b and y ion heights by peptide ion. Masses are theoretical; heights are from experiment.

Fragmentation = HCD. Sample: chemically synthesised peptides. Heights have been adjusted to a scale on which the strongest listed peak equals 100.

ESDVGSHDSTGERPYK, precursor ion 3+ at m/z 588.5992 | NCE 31
```
147.113[7] y1;
217.082[4] b2;
282.169[2] y4^2+;
332.109[6] b3;
375.201[3] y6^2+;
407.229[6] y3;
425.725[2] y7^2+;
469.241[4] y8^2+;
526.754[5] y9^2+;
563.330[5] y4;
595.283[26] y10^2+;
638.799[17] y11^2+;
667.310[100] y12^2+;
692.373[2] y5;
716.844[23] y13^2+;
749.394[12] y6;
774.358[23] y14^2+;
809.342[6] b15^2+;
817.874[14] y15^2+;
827.317[1] b8;
850.442[5] y7;
937.474[13] y8;
1052.501[11] y9
```

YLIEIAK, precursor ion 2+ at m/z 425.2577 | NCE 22
```
147.113[2] y1;
218.150[4] y2;
277.155[31] b2;
287.184[1] y5^2+;
331.234[5] y3;
343.726[1] y6^2+;
390.239[1] b3;
460.277[12] y4;
573.361[100] y5;
686.445[23] y6
```

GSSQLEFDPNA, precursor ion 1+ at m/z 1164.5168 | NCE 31
```
145.061[7] b2;
204.098[12] y2;
301.151[100] y3;
360.151[22] b4;
416.178[21] y4;
473.235[25] b5;
563.246[6] y5;
602.278[23] b6;
749.346[10] b7;
864.373[12] b8
```

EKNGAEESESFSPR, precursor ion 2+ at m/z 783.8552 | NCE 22
```
258.145[27] b2;
272.172[22] y2;
359.204[29] y3;
372.188[12] b3;
500.246[18] b5;
593.304[23] y5;
629.289[13] b6;
719.334[73] y13^2+;
722.347[14] y6;
758.332[17] b7;
809.379[53] y7;
938.421[48] y8;
974.406[12] b9;
1067.464[50] y9;
1138.501[26] y10;
1195.523[52] y11;
1208.507[20] b11;
1309.566[100] y12
```

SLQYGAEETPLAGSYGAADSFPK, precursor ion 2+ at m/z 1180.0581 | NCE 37
```
147.113[10] y1;
201.123[41] b2;
244.166[100] y2;
329.182[52] b3;
391.234[17] y3;
478.266[33] y4;
492.245[12] b4;
593.293[18] y5;
620.304[8] b6;
664.330[23] y6;
735.367[7] y7;
792.389[29] y8;
955.452[15] y9;
1042.484[9] y10;
1099.505[25] y11;
1170.543[20] y12;
1283.627[5] y13;
1380.679[39] y14;
1481.727[5] y15;
1739.812[6] y17
```